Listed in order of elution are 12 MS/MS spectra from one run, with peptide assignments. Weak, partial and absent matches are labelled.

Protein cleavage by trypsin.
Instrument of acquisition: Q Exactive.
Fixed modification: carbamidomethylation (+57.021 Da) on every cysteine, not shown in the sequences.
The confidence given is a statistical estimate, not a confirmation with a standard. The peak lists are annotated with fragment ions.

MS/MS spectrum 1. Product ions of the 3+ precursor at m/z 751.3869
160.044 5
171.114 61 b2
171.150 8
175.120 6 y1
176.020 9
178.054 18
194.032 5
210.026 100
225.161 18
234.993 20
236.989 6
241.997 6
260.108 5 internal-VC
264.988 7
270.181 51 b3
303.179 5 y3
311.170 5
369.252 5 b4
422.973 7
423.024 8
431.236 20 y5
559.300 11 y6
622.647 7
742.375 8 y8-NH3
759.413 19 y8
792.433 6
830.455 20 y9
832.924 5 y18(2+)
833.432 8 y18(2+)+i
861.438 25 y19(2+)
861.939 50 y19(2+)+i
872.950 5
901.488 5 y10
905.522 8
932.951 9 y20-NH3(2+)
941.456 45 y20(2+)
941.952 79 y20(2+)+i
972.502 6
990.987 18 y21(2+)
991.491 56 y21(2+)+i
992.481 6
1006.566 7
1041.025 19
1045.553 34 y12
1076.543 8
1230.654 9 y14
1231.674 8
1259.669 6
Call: VAVVCGYGDVGKGSAASLQGAGAR at M+2
Reliability: 99%
Other possibilities: nothing close
Molecular formula: C94H156N30O32S
Theoretical neutral mass: 2249.1223 Da
Backbone bonds with an ion: 14 of 23
Neutral mass: 2251.139 Da (M+2 peak)

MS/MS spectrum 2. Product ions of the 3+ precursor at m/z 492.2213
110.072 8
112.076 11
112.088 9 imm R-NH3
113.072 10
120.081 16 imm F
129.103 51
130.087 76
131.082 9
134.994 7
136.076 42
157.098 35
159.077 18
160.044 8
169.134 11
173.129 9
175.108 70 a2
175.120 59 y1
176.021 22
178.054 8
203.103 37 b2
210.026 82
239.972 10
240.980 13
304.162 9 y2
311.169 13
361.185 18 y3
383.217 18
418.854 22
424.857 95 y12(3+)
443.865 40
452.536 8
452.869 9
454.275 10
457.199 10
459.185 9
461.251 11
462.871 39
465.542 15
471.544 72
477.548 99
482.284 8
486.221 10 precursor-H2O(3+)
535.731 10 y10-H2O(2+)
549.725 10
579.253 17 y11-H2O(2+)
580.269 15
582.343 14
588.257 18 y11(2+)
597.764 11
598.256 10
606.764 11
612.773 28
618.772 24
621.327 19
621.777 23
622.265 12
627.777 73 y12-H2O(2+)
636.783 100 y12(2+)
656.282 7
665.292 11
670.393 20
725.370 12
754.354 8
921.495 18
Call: TTPSIVAFSGDGER plus a calcium ion in place of two protons (+37.947 Da), site not determined
Reliability: 40%
Other possibilities: something unlisted (prob. 60%)
Neutral mass: 1473.642 Da

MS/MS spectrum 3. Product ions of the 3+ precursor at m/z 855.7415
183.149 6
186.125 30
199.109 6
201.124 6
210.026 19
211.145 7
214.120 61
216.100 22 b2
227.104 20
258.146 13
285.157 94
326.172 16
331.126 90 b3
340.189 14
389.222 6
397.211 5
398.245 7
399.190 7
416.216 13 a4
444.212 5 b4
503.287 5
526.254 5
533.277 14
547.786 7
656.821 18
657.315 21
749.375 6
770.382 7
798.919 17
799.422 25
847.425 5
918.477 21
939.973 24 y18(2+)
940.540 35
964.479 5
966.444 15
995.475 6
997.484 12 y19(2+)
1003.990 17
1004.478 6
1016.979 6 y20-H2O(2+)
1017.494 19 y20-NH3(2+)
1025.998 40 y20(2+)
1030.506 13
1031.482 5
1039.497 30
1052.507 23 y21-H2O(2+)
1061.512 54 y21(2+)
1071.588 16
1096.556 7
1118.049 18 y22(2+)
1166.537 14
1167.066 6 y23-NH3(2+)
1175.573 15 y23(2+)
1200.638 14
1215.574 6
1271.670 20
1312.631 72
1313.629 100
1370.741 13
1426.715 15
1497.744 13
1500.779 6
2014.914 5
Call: TNDIAGDGTTTATVLAQSIVQEGHK with a calcium ion in place of two protons (+37.947 Da); the site is not settled
Reliability: 40%
Other possibilities: something unlisted (prob. 60%)
Neutral mass: 2564.203 Da

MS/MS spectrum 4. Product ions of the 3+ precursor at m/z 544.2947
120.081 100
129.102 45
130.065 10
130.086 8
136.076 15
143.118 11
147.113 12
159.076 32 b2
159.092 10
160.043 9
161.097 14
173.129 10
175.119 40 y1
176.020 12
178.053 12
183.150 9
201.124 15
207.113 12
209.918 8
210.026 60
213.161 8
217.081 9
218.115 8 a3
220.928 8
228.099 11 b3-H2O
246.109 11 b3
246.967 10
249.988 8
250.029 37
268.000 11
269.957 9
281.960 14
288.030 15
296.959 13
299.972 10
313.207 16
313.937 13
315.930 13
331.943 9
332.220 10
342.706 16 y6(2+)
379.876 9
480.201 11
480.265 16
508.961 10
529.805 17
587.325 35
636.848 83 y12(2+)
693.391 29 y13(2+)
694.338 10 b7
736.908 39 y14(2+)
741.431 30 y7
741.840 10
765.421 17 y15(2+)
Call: TGSIVDVPVGPELLGR with a sodium ion in place of a proton (+21.982 Da); the site is not settled
Reliability: 90%
Other possibilities: nothing close
Neutral mass: 1629.862 Da

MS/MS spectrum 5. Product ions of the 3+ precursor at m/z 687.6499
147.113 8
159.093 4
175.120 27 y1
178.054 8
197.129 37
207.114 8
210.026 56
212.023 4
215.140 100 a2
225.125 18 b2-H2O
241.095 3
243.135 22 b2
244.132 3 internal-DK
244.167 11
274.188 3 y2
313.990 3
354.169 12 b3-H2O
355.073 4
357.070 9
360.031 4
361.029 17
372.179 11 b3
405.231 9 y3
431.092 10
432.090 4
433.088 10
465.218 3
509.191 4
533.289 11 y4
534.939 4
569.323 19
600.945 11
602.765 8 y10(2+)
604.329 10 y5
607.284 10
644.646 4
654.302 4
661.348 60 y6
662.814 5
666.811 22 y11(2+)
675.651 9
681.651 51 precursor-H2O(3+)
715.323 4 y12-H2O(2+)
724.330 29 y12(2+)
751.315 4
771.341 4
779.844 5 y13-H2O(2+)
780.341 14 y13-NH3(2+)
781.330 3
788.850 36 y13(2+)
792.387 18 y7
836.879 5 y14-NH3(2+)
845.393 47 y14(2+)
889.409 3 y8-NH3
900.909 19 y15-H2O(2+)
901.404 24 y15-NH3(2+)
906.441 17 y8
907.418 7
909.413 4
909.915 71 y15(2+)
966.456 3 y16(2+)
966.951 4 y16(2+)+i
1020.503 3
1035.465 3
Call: EIELEDKFENMGAQMVR, carrying a sodium ion in place of a proton (+21.982 Da) at an undetermined site
Reliability: 90%
Other possibilities: nothing close
Neutral mass: 2059.928 Da

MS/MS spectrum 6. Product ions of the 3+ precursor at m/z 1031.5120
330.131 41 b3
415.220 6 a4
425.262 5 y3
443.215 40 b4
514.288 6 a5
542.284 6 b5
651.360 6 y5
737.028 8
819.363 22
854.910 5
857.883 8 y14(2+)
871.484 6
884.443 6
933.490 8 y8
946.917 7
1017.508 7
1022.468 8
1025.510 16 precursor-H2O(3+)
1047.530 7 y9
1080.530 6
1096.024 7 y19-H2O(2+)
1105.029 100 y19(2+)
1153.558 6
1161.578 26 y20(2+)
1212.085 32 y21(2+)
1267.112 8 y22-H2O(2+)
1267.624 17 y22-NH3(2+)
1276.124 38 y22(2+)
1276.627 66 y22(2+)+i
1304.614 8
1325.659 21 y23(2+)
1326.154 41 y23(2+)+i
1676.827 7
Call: AEELVQTIPNAVIPQQFENPANPEIHR + a potassium ion in place of a proton (+37.956 Da) (site open)
Reliability: 40%
Other possibilities: something unlisted (prob. 60%)
Neutral mass: 3091.514 Da

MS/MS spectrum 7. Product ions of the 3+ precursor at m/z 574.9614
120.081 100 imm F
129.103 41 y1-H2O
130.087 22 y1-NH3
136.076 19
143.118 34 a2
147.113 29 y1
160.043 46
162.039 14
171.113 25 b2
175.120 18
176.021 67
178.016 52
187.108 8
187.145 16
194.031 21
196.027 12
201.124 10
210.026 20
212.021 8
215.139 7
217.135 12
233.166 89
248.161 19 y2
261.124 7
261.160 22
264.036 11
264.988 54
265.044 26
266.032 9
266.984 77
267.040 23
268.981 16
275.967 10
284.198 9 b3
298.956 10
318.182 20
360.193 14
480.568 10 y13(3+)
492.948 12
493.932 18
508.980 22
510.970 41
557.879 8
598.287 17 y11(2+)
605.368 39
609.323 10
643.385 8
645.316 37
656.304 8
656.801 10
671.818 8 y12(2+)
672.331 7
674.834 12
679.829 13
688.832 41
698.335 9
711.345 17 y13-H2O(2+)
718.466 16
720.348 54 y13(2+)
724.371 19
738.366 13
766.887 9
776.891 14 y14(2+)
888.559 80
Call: GLLPFPAINVNDSVTK + a calcium ion in place of two protons (+37.947 Da) (site open)
Reliability: 40%
Other possibilities: something unlisted (prob. 60%)
Neutral mass: 1721.862 Da

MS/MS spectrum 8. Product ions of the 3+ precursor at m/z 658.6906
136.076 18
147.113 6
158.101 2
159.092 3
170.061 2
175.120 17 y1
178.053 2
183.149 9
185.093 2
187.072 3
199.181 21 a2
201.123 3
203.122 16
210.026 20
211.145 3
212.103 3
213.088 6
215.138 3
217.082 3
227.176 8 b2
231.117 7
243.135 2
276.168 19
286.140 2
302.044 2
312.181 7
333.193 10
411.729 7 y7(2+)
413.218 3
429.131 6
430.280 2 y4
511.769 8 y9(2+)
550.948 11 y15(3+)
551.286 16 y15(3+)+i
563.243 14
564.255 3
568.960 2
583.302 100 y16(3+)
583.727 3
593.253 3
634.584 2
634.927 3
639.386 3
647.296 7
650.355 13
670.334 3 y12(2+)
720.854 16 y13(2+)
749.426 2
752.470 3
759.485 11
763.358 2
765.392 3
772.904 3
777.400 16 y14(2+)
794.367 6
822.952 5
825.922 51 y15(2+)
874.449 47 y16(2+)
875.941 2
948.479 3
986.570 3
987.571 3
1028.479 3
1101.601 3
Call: LLPPLTTTDAEIQEALAR + a sodium ion in place of a proton (+21.982 Da) (site open)
Reliability: 90%
Other possibilities: nothing close
Neutral mass: 1973.050 Da

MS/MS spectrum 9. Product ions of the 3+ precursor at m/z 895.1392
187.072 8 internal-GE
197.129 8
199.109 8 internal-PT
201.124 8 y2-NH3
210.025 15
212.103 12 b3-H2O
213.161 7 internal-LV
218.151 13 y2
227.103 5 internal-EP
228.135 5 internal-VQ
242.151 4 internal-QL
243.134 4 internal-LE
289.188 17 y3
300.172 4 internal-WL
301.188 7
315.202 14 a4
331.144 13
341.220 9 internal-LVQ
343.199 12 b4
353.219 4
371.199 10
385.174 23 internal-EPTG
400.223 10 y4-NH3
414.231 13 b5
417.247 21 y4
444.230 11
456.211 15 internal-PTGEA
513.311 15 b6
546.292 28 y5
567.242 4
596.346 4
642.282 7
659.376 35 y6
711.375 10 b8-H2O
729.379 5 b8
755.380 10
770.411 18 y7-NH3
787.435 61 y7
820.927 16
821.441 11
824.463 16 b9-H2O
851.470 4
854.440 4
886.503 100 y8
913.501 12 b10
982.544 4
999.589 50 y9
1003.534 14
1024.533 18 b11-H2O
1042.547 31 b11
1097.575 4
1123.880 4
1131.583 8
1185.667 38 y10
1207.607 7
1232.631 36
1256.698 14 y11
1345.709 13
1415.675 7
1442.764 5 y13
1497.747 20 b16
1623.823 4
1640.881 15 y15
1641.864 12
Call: ATGIAVESIAEPTGEAWLVQLEQAAK at M+1
Reliability: 99%
Other possibilities: nothing close
Molecular formula: C119H192N30O40
Theoretical neutral mass: 2681.3912 Da
Backbone bonds with an ion: 17 of 25
Neutral mass: 2682.396 Da (M+1 peak)

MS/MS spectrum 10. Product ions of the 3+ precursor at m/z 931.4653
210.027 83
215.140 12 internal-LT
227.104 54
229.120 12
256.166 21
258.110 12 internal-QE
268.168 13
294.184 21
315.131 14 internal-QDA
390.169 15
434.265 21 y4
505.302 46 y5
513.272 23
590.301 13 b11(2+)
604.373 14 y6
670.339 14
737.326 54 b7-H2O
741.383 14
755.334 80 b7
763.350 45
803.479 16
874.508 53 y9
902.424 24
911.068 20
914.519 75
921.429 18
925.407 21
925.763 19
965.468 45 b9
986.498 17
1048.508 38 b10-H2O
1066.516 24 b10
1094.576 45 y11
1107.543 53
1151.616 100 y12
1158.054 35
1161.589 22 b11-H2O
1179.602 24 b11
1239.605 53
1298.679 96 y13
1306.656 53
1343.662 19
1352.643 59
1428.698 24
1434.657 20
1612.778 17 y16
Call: THTQDATPLTLGQEFGGYAAQVASSIK at M+1
Reliability: 75%
Other possibilities: THTQDATPLTLGQ[Deamidated]EFGGYAAQVASSIK (prob. 10%)
Neutral mass: 2791.374 Da (M+1 peak)

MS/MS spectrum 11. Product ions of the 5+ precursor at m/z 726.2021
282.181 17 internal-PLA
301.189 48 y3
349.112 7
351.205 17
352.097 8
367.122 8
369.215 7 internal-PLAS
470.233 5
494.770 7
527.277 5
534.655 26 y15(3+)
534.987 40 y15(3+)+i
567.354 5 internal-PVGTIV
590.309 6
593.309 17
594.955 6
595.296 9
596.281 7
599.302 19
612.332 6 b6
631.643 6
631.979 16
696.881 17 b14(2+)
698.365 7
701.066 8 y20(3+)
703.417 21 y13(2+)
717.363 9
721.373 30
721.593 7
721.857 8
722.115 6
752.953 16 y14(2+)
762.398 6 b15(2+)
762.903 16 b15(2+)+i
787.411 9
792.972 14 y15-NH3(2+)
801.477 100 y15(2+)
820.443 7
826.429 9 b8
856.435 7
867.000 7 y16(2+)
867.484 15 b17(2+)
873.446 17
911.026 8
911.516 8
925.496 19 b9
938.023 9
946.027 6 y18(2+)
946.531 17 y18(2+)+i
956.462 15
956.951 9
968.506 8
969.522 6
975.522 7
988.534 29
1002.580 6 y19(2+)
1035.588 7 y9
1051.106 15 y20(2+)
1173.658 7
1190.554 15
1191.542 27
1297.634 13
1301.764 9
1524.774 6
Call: IIAGEQVDVKPGNAMPLASMPVGTIVHNIELKPGK at M+3
Reliability: 90%
Other possibilities: nothing close
Molecular formula: C161H271N43O47S2
Theoretical neutral mass: 3622.9579 Da
Backbone bonds with an ion: 13 of 34
Neutral mass: 3625.974 Da (M+3 peak)

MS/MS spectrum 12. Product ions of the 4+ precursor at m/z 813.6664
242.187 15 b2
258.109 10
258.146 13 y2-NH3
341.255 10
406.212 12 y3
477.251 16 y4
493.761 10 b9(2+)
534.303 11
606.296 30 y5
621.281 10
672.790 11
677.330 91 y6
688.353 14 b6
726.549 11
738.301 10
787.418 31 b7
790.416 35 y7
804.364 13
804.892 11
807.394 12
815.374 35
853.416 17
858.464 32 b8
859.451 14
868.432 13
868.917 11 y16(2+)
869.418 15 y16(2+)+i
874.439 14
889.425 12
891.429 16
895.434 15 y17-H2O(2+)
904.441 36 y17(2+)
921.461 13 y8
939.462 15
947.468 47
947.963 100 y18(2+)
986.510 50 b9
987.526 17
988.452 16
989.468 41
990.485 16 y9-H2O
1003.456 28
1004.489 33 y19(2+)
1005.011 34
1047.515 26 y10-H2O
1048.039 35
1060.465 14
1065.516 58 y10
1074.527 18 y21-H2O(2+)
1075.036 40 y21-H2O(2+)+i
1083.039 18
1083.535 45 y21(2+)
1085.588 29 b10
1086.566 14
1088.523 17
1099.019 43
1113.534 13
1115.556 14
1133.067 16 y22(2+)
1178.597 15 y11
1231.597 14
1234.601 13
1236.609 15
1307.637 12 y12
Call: IKTSEEVAQVGTISAN[Deamidated]GEKEIGSMIAEAMQK at M+1
Reliability: 80%
Other possibilities: IKTSEEVAQVGTISANGEKEIGSMIAEAMQK at M+2 (prob. 10%)
Neutral mass: 3250.636 Da (M+1 peak)